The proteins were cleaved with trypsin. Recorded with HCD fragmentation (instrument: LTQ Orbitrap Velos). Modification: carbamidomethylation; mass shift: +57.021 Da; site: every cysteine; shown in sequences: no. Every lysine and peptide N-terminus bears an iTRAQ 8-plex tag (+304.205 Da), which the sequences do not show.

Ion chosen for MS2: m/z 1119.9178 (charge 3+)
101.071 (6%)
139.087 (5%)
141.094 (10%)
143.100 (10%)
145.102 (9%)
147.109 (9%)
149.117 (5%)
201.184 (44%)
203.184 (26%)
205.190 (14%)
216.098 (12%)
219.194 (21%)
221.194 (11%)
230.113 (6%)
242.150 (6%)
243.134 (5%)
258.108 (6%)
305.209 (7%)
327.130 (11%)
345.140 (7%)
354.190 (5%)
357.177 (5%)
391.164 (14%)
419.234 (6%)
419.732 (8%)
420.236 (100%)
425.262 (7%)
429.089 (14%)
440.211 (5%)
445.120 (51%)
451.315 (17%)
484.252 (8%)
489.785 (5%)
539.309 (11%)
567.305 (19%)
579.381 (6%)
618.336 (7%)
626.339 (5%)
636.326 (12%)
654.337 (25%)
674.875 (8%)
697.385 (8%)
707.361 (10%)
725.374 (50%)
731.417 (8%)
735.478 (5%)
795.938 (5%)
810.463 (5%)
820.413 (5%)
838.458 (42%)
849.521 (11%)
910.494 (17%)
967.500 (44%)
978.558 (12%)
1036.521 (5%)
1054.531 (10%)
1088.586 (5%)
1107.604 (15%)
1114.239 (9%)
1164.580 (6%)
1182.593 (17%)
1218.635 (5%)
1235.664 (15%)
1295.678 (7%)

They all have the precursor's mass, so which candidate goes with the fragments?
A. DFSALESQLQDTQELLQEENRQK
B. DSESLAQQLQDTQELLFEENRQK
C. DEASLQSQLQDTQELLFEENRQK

The answer is A, DFSALESQLQDTQELLQEENRQK. Counting the matched b and y ions gives 24 for A, 10 for B and 11 for C.

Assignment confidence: high, 99%
Interpreted peaks: 420.24 (b1+) | 725.37 (b4+) | 967.50 (b6+) | 838.46 (b5+) | 654.34 (b3+) | 567.31 (b2+) | 451.32 (y1+) | 910.49 (y12++) | 1182.59 (b8+) | 1235.66 (y7+) | 1107.60 (y6+) | 978.56 (y5+) | 636.33 (b3-H2O+) | 216.10 (internal SQ) | 327.13 (internal ESQ-H2O) | 849.52 (y4+) | 539.31 (a2+) | 1054.53 (b7+) | 707.36 (b4-H2O+) | 1114.24 (parent-NH3+++) | 674.88 (y8++) | 731.42 (y9++) | 697.39 (a4+) | 425.26 (y4++) | 618.34 (y7++) | 345.14 (internal ESQ) | 1295.68 (b9+) | 305.21 (tag ion) | 258.11 (internal QE) | 242.15 (internal QL) | 1164.58 (b8-H2O+) | 230.11 (internal TQ) | 101.07 (Q immonium) | 419.23 (internal FSAL) | 579.38 (y2+) | 1088.59 (y15++) | 626.34 (a3+) | 795.94 (y10++) | 357.18 (internal LQD) | 1036.52 (b7-H2O+) | 810.46 (a5+) | 735.48 (y3+) | 1218.64 (y7-NH3+) | 489.79 (y5++) | 243.13 (internal LE)